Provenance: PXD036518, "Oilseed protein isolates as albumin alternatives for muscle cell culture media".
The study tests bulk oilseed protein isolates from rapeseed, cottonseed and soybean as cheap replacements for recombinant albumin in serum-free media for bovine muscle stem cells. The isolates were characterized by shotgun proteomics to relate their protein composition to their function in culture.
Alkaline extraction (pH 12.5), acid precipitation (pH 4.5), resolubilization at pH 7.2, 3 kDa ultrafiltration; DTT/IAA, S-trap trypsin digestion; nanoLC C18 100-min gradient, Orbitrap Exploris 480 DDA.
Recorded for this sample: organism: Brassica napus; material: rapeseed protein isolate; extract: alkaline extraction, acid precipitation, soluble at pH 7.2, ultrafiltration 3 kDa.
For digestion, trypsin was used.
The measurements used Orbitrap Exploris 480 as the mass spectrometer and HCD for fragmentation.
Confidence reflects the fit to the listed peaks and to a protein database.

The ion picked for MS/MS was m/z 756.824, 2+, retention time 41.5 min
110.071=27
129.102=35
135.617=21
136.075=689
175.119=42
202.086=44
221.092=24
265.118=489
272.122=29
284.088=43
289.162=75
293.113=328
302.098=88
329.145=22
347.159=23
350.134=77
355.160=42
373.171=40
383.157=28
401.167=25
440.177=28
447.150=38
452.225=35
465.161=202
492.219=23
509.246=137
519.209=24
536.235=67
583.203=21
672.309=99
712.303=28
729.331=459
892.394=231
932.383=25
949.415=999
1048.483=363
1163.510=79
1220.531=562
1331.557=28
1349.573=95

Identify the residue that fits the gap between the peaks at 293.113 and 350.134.
The gap equals 57.021 and corresponds to glycine (G), which has a residue mass of 57.021.

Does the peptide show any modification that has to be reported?
No, nothing to report.

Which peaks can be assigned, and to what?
[(136.075, "imm(Y)"), (175.119, "y1"), (221.092, "internal-GY"), (265.118, "a2"), (272.122, "internal-GDV"), (284.088, "internal-EGD-H2O"), (289.162, "y3"), (293.113, "b2"), (302.098, "internal-EGD"), (329.145, "internal-GDVG"), (350.134, "b3"), (401.167, "internal-EGDV"), (447.150, "b4-H2O"), (452.225, "y4"), (465.161, "b4"), (492.219, "y5-NH3"), (509.246, "y5"), (672.309, "y6"), (712.303, "y7-NH3"), (729.331, "y7"), (892.394, "y8"), (932.383, "y9-NH3"), (949.415, "y9"), (1048.483, "y10"), (1163.510, "y11"), (1220.531, "y12"), (1331.557, "y13-H2O"), (1349.573, "y13")]

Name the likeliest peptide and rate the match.
YEGDVGYGYGYGGR, 99%

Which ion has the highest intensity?
The peak at m/z 949.415 is y9: the last 9 residues (GYGYGYGGR), charge 1+.

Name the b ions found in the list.
b2, b3 and b4.

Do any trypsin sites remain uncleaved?
Zero missed sites.